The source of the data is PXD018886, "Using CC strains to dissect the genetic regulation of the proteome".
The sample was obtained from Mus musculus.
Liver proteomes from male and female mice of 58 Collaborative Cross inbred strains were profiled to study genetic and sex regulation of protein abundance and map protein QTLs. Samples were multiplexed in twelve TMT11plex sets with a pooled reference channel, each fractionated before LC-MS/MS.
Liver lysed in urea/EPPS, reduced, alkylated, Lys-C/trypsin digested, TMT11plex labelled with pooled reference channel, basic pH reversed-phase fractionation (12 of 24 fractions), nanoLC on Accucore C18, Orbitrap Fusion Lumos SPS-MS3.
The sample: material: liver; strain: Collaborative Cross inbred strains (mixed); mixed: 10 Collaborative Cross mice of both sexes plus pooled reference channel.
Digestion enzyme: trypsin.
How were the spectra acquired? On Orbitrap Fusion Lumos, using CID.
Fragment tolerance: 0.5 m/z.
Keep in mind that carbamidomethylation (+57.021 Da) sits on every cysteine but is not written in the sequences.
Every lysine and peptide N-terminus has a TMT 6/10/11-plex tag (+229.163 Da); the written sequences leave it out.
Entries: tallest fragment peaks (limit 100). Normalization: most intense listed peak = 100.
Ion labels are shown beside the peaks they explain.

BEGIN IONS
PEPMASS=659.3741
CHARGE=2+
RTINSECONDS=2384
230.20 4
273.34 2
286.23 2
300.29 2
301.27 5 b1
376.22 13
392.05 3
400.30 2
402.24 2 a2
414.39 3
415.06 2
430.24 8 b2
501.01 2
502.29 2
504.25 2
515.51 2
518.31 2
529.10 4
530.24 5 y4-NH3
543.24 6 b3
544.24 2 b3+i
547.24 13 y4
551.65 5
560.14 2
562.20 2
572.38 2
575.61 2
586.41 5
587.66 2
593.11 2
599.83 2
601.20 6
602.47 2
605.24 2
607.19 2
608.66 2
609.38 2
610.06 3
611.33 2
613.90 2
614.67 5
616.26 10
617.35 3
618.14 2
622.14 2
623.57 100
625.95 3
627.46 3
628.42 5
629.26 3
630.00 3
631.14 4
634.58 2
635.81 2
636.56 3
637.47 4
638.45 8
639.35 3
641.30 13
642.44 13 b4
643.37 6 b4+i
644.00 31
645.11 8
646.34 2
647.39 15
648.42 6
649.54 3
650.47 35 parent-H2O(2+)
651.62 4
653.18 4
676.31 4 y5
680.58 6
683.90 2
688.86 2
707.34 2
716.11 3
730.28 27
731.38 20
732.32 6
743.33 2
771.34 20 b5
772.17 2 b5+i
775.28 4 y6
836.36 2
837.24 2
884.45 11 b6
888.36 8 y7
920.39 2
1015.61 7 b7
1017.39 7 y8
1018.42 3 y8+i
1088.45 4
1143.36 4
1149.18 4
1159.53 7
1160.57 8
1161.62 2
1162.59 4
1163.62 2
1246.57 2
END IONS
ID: AELVELMQR [high]
Monoisotopic mass: 1316.7325 Da | Bond coverage: 7 of 8 | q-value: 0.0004 | Protein: ATP-dependent RNA helicase homolog DQX1 (Dqx1, Q924H9) | Residues: 564-572 | Organism: Mus musculus | Order not fixed by the main ion series: Q8-R9